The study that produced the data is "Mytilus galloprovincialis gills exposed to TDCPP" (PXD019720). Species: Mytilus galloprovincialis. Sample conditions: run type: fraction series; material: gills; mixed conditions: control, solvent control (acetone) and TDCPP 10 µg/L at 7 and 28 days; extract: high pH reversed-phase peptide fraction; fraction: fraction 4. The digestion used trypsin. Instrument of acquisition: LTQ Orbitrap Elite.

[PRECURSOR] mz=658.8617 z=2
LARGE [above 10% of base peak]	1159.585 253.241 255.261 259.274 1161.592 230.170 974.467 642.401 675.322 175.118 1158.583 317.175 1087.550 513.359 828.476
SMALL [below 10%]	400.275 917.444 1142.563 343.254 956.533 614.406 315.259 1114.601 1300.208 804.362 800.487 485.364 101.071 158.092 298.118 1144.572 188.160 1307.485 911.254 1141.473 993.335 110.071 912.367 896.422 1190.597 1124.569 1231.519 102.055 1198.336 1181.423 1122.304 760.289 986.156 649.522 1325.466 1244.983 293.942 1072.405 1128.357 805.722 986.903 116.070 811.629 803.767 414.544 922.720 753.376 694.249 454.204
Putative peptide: (tmt)-LGLEWQGER
ID confidence: almost certain, 99%
Next best: none found
Modified residues: a TMT 6/10/11-plex tag on the N-terminus
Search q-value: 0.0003
Observed mass: 1315.709 Da
Residues the ladder does not order: G7-E8
Peak annotations:
175.118 y1
675.322 y5
804.362 y6
917.444 y7
974.467 y8
343.254 b1
400.275 b2
513.359 b3
642.401 b4
828.476 b5
956.533 b6
158.092 y1-NH3
315.259 a1
485.364 a3
614.406 a4
800.487 a5
101.071 imm(Q)
102.055 imm(E)
230.170 whole tag